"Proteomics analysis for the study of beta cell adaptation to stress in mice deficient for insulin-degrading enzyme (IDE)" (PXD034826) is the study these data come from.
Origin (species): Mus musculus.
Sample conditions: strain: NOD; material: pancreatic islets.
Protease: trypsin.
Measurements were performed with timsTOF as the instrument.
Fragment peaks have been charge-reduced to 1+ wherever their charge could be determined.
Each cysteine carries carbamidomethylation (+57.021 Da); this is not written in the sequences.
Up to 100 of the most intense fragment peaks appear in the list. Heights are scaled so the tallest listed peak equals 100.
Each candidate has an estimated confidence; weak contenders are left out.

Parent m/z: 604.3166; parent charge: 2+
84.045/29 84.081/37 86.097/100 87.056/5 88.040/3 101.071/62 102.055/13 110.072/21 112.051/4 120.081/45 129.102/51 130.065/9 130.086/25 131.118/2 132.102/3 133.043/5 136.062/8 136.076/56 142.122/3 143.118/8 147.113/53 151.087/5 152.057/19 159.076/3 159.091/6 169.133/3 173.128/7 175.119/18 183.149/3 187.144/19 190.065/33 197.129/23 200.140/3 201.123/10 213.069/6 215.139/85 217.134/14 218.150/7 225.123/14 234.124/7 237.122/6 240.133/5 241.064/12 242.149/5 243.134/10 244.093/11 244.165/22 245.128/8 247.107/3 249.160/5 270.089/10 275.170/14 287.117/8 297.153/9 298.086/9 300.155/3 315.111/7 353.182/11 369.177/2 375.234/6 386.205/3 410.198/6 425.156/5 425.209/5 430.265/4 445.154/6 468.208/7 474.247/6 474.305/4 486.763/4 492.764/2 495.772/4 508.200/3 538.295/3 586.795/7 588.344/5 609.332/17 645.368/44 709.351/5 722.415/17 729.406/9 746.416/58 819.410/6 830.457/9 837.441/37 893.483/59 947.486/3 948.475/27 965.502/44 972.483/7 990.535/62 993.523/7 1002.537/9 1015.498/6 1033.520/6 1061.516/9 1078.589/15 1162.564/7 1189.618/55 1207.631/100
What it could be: no confident match